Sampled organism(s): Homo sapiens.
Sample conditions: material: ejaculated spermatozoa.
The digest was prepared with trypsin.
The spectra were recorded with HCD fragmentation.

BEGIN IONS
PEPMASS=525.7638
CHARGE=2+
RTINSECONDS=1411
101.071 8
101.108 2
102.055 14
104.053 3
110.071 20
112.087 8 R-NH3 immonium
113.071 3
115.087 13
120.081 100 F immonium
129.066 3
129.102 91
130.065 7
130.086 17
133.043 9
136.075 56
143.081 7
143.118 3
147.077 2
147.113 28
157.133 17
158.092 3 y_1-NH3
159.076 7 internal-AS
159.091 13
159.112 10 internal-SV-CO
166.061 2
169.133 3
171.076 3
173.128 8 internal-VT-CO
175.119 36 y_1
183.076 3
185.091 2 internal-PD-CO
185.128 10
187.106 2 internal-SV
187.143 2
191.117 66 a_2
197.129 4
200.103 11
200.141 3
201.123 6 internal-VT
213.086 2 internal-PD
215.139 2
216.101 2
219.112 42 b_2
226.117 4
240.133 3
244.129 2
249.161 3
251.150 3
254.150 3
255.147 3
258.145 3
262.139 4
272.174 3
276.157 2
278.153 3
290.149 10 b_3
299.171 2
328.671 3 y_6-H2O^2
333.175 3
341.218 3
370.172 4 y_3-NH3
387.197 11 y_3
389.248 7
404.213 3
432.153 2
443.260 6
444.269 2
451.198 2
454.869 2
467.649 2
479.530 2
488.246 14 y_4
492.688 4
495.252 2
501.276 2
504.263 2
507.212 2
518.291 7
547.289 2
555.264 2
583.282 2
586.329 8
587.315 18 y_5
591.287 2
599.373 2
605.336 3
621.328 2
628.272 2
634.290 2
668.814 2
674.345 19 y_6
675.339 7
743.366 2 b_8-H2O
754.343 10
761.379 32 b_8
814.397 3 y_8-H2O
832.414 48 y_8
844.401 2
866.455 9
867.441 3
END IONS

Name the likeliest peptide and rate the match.
AFASSVTPDR
Estimated confidence: very high

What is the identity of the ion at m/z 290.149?
The m/z 290.149 peak is b_3, meaning the first 3 residues (AFA), charge 1+.

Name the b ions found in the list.
b2, b3 and b8.

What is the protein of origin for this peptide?
Dynein axonemal heavy chain 7 (DNAH7, Q8WXX0), residues 1677 to 1686.

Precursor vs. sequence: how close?
Since the calculated m/z is 525.7644, the error works out to -1.1 ppm.